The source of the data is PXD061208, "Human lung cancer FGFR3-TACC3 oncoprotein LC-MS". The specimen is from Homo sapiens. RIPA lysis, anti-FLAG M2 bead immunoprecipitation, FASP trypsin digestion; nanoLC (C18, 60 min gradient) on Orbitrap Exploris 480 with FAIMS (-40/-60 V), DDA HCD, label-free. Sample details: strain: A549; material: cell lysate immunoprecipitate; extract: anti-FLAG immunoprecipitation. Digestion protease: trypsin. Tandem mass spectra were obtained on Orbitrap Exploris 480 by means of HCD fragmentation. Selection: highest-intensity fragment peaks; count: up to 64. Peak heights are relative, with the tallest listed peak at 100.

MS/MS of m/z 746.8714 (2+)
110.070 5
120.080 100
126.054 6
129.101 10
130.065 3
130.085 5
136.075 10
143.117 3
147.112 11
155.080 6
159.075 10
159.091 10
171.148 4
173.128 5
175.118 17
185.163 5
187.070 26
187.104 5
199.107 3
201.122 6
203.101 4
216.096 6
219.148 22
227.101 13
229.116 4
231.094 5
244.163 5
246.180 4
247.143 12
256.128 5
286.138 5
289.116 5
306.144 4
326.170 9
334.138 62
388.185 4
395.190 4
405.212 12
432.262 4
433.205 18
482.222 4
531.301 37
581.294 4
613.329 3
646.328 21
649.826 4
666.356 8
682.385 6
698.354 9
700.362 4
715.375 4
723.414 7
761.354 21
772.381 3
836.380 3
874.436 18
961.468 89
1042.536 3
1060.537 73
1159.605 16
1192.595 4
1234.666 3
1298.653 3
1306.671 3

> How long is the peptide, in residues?
The peptide has 13 residues.

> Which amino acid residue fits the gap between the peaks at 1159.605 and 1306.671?
The separation is 147.066, consistent with phenylalanine (F) at residue mass 147.068.

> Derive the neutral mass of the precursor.
Neutral mass: 1491.728 Da; formula: (m/z − 1.00728) × 2.

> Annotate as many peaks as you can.
120.080,immonium F
159.075,a2
159.091,immonium W
173.128,int SL-CO
175.118,y1
187.070,b2
201.122,int SL
219.148,int FV-CO
229.116,int LD
247.143,int FV
306.144,a3
334.138,b3
405.212,a4
433.205,b4
531.301,y4
646.328,y5
761.354,y6
874.436,y7
961.468,y8
1060.537,y9
1159.605,y10
1306.671,y11

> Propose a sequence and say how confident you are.
GEFVVSLDDGWIR
Certainty: very high

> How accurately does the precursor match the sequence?
The error is -5.1 ppm relative to the theoretical m/z of 746.8752.